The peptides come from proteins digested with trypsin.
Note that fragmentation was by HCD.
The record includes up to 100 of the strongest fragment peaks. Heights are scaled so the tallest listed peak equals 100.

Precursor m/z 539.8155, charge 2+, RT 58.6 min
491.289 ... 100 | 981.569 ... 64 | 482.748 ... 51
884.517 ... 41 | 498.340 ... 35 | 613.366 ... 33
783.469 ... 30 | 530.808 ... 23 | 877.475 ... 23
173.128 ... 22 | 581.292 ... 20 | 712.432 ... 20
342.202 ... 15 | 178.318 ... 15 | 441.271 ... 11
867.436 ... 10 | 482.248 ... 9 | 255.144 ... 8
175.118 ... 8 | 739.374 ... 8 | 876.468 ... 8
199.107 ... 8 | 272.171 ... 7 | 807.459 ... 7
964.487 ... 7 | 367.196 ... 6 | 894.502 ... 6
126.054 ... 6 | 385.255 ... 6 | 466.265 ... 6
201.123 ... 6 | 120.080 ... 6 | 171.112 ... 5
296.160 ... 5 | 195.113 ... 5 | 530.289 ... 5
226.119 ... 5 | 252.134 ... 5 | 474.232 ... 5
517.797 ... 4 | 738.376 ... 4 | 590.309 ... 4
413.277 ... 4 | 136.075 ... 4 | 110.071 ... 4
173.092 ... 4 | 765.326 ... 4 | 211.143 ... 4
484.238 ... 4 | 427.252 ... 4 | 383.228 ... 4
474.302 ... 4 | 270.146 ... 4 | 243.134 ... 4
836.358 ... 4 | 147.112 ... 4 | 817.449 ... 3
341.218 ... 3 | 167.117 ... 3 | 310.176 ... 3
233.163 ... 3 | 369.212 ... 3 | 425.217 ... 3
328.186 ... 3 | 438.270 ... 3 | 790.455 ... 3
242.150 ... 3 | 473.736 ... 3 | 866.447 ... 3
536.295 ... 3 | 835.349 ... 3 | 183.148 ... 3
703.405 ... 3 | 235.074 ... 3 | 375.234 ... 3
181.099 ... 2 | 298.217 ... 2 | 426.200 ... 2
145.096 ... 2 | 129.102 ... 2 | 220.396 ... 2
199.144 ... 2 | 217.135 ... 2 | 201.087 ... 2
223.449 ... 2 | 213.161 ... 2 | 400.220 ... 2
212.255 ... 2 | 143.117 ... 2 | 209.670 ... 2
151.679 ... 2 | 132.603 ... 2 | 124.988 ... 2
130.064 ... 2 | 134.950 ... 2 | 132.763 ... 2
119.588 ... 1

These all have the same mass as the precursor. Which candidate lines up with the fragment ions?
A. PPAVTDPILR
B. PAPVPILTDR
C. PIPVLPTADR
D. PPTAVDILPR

Candidate D.

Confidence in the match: 99%
Assigned peaks: {"143.117": "internal AV-CO", "145.096": "internal TA-CO", "167.117": "a2", "171.112": "internal AV", "173.092": "internal TA", "175.118": "y1", "181.099": "internal PT-H2O", "183.148": "internal LP-CO", "195.113": "b2", "199.107": "internal PT", "211.143": "internal LP", "252.134": "internal PTA-H2O", "255.144": "y2-NH3", "270.146": "internal PTA", "272.171": "y2", "296.160": "b3", "328.186": "internal VDI", "342.202": "internal DIL", "367.196": "b4", "369.212": "internal PTAV", "385.255": "y3", "438.270": "a5", "441.271": "internal VDIL", "466.265": "b5", "484.238": "internal PTAVD", "491.289": "y9++", "498.340": "y4", "530.808": "p-H2O++", "581.292": "b6", "613.366": "y5", "712.432": "y6", "783.469": "y7", "807.459": "b8", "884.517": "y8", "981.569": "y9"}